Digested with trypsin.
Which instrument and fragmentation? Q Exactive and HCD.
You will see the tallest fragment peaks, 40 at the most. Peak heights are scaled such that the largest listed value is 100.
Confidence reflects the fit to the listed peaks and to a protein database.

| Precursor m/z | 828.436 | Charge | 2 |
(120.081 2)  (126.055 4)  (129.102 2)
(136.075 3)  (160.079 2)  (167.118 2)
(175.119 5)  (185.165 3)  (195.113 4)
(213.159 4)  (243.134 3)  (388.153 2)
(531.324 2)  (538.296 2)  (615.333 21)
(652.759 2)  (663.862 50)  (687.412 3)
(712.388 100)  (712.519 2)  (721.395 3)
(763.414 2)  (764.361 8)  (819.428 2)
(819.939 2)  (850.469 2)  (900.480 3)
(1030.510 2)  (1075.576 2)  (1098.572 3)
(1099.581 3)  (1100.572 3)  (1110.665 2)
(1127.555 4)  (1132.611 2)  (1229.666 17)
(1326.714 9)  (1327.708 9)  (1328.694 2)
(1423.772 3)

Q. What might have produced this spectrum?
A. MTPPPGPQYGVGSVLR
Assignment confidence: very strong, 99%

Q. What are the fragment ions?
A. 712.388 is y14²⁺, 663.862 is y13²⁺, 615.333 is y12²⁺, 1229.666 is y12, 1327.708 is y13 13C, 1326.714 is y13, 175.119 is y1, 195.113 is internal PP, 213.159 is internal VL, 687.412 is y7, 185.165 is internal VL-CO, 1423.772 is y14, 136.075 is immonium Y, 1132.611 is y11, 1075.576 is y10, 167.118 is internal PP-CO, 538.296 is y10²⁺, 850.469 is y8, 531.324 is y5, 819.428 is precursor-H2O²⁺

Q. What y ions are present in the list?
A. y1, y5, y7, y8, y10, y11, y12, y13 and y14.